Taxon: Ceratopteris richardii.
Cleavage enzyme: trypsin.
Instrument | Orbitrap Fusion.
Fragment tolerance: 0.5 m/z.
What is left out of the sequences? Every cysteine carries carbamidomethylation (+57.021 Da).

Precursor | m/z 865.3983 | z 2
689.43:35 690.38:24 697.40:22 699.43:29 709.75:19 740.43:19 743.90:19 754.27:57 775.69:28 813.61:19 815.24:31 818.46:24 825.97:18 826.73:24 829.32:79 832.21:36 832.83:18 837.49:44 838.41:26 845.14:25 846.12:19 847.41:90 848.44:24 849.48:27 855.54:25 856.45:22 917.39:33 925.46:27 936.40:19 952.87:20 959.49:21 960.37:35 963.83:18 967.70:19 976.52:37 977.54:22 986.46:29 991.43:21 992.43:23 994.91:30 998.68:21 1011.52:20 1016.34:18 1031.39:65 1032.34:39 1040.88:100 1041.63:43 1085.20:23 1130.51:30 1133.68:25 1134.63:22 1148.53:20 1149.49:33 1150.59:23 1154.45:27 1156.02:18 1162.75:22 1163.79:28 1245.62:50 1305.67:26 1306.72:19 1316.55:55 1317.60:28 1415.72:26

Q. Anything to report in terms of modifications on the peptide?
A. Modifications to report: none.

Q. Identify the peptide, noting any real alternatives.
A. GWAVADVNYGGSTGYGR
Match confidence: firm

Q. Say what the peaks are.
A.
m/z 1031.39: y10
m/z 754.27: y8
m/z 1316.55: y13
m/z 1245.62: y12
m/z 1032.34: y10 iso1
m/z 976.52: b9
m/z 917.39: y9
m/z 1130.51: y11
m/z 699.43: b7
m/z 1415.72: y14
m/z 697.40: y7
m/z 977.54: b9 iso1
m/z 959.49: b9-NH3
m/z 743.90: y15++
m/z 1016.34: b10-NH3

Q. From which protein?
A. Peptidase S9 prolyl oligopeptidase catalytic domain-containing protein (KP509_03G055600, A0A8T2V7W9), residues 524 to 540.

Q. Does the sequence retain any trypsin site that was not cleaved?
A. Missed sites: 0.

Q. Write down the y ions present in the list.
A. y7, y8, y9, y10, y11, y12, y13, y14 and y15.

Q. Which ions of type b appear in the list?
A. b7 and b9.